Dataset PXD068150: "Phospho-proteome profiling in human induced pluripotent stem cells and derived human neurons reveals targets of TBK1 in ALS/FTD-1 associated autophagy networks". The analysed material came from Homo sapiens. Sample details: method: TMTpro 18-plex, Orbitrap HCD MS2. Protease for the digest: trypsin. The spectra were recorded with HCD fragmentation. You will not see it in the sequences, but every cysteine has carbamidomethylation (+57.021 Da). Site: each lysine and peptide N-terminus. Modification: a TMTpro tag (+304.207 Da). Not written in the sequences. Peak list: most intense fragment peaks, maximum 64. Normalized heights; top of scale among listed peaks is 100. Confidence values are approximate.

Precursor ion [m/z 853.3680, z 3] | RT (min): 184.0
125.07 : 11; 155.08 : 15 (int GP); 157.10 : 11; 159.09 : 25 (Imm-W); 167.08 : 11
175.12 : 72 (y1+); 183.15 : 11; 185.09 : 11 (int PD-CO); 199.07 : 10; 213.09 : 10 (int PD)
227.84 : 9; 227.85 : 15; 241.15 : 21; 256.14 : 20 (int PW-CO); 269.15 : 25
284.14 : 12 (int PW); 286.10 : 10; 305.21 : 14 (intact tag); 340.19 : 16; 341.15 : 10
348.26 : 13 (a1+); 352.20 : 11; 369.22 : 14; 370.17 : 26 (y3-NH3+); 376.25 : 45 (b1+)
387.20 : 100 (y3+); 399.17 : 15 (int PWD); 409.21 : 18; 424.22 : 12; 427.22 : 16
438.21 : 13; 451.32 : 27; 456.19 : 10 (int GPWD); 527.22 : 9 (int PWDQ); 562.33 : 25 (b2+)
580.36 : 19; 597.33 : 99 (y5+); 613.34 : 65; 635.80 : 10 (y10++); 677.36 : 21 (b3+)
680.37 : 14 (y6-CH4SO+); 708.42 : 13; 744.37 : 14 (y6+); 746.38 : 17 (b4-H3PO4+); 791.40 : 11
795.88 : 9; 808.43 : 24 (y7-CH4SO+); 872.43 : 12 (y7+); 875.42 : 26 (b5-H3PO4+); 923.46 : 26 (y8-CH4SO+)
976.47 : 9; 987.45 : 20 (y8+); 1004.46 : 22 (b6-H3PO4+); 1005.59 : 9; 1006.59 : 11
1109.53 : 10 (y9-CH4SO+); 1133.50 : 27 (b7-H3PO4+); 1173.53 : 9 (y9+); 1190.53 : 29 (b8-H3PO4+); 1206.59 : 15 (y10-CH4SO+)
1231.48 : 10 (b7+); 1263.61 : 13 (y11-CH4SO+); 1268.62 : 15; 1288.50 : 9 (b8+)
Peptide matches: {"AWDS[+79.9663]EEEGPWDQM[+15.9949]PLPDR": "99%"}
Mods: phosphorylation on S4 and oxidation on M13
Elemental formula: C102[13C]7H158N25[15N]2O40PS
Precursor mass error: +1.1 ppm
Cleavages seen: 12 of 17
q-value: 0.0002
From protein: Cysteine/serine-rich nuclear protein 1 (CSRNP1, Q96S65)
Protein positions: 42-59
Measured neutral mass: 2557.082 Da
Order not shown by the fragments: S4-E7, P14-L15, P16-D17